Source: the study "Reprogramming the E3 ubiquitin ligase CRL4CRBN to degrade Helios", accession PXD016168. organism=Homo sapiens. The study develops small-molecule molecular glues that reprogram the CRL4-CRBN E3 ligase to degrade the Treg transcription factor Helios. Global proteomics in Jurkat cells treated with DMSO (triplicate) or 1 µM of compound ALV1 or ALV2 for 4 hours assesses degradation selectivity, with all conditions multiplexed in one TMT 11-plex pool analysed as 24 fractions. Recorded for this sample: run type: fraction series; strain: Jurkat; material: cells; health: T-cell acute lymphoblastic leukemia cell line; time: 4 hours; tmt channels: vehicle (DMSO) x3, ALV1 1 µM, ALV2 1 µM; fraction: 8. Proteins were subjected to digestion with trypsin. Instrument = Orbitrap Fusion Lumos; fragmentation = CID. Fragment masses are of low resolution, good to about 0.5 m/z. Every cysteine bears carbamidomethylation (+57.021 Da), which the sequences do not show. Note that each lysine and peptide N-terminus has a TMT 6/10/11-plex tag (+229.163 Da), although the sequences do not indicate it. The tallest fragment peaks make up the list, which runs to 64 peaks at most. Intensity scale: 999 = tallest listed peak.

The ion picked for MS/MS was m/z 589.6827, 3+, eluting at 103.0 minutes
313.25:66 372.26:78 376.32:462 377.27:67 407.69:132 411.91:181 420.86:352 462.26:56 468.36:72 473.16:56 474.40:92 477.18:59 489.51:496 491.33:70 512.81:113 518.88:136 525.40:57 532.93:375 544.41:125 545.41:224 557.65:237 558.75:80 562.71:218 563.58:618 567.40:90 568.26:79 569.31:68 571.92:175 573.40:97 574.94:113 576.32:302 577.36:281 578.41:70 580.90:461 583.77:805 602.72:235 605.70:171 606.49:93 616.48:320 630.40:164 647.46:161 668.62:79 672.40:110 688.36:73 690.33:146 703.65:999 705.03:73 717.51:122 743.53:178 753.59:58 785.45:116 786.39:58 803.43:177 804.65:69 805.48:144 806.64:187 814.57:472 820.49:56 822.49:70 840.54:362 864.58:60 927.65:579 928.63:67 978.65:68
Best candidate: ETGLLALHSAALVSR
Estimated confidence: 99%
Formula: C75[13C]4H136N21[15N]O23; Calculated mass: 1766.0253 Da; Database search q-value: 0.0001; Protein's organism: Homo sapiens
Annotated peaks: 420.86 (y8++), 468.36 (y9-H2O++), 474.40 (y4), 512.81 (y10++), 532.93 (b8++), 545.41 (y5), 567.40 (b9-H2O++), 576.32 (b9++), 583.77 (prec-H2O+++), 616.48 (y6), 630.40 (b4), 647.46 (b11++), 705.03 (y14++), 743.53 (b5), 753.59 (b13++), 814.57 (b6), 822.49 (y8-H2O), 840.54 (y8), 927.65 (b7), 928.63 (b7 isotope)